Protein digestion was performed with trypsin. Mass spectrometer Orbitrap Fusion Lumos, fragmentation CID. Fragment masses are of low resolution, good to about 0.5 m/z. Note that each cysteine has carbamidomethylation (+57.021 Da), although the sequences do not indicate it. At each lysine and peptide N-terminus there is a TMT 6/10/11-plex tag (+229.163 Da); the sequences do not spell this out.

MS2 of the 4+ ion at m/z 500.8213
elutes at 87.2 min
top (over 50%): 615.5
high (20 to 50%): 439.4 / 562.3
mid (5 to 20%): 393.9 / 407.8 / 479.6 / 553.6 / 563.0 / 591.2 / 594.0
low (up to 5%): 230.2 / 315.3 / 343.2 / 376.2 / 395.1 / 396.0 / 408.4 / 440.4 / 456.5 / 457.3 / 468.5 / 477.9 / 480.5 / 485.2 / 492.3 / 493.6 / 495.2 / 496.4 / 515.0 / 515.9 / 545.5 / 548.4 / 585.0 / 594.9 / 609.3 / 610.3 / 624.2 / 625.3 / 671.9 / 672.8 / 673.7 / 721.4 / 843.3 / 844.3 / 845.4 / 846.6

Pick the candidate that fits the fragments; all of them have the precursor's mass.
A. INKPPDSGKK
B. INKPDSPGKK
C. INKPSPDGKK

Best fit: A
Matching b and y ions: 13 for A, 10 for B and 11 for C.

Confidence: 99%
Ion assignments:
y4^2+	439.4
b6^2+	562.3
y7^2+	594.0
b6-H2O^2+ or y9^3+	553.6
b3^2+	407.8
y6^2+	545.5
y1	376.2